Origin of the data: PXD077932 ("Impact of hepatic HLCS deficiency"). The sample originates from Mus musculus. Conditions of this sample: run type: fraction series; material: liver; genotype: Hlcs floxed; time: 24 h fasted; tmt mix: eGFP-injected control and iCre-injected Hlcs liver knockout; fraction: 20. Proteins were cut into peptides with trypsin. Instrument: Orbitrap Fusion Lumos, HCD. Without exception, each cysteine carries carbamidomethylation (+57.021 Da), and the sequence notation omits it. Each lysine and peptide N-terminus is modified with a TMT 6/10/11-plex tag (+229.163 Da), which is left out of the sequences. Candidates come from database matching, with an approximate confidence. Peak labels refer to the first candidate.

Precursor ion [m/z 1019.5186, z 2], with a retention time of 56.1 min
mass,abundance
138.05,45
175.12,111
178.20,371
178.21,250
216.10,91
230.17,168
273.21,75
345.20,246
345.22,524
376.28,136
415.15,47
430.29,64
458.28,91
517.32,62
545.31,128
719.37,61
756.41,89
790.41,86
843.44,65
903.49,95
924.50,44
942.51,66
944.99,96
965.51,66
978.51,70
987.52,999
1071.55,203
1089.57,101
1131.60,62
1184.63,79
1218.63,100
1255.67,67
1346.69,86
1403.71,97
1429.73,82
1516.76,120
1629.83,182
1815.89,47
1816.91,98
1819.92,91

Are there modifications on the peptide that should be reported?
Yes, the following: oxidation on M4.

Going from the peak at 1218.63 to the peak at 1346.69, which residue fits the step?
That is a gap of 128.06, so it matches glutamine (Q) (residue mass 128.06).

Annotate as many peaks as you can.
175.12 y1, 345.22 y3, 719.37 y7, 790.41 y8, 903.49 y9, 1131.60 y11, 1218.63 y12, 1346.69 y13, 345.20 b1, 458.28 b2, 545.31 b3, 1429.73 y14-CH4SO, 1516.76 y15-CH4SO, 756.41 b5-CH4SO, 843.44 b6-CH4SO, 942.51 b7-CH4SO, 1071.55 b8-CH4SO, 1184.63 b9-CH4SO, 1255.67 b10-CH4SO, 430.29 a2, 517.32 a3, 987.52 precursor-CH4SO²⁺, 230.17 intact tag

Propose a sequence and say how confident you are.
1) DLSM(+15.99)QSVEIAGTTDGIR - near certain, 99%

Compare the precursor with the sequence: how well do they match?
The deviation from the calculated m/z of 1019.5198 is -1.2 ppm.

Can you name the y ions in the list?
y1, y3, y7, y8, y9, y11, y12 and y13.

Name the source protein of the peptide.
Long-chain-fatty-acid--CoA ligase 1 (Acsl1, P41216), residues 56 to 72.

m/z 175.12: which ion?
For m/z 175.12, the assignment is y1: the last residue (R), charge 1+.